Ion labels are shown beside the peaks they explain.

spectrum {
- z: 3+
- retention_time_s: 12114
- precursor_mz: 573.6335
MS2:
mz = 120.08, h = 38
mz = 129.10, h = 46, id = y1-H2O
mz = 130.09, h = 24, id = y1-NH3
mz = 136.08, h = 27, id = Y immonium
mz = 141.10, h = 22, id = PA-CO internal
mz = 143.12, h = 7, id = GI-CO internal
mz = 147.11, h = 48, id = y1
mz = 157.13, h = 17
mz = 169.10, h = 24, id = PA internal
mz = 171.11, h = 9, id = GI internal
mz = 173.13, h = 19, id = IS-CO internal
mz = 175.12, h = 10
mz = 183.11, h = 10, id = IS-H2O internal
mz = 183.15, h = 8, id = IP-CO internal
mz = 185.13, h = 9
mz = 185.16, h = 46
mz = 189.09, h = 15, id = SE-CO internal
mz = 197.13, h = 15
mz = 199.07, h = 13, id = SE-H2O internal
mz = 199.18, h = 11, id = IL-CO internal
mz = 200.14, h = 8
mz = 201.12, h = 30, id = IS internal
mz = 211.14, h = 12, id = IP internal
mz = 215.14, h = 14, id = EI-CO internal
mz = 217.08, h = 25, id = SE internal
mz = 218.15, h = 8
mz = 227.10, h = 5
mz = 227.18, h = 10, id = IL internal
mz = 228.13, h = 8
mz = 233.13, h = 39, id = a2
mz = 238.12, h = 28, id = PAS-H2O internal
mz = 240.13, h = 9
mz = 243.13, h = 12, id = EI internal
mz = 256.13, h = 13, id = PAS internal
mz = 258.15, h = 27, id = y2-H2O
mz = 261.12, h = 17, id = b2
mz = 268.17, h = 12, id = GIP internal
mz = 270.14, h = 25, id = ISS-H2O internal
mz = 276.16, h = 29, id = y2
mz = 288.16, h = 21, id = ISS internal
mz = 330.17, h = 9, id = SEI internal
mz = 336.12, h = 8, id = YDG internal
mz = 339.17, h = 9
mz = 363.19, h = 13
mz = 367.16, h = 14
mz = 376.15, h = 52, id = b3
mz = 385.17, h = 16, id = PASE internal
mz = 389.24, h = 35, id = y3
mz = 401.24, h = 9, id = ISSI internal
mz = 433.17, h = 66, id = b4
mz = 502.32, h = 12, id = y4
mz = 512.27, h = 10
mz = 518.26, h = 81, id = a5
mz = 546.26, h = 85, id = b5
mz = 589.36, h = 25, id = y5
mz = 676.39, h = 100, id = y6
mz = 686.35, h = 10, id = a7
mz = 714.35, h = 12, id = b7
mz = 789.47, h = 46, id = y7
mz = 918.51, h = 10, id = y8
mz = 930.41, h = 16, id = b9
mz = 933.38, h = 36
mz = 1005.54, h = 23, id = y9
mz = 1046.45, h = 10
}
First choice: PYDGIPASEISSILEK (99%)
Chemical formula: C77H123N17O27
Monoisotopic mass: 1717.8774 Da
Error: +0.7 ppm
Share of listed intensity explained: 82%
Protein match: Epidermal growth factor receptor (EGFR, P00533)
Location: 914-929
Neutral mass: 1717.879 Da
Stretches of unproven order: P1-Y2, P6-A7

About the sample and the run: The material is from Homo sapiens. Sample details: material: cell line; strain: CAOV3. The peptides come from proteins digested with trypsin. Frag. method: HCD.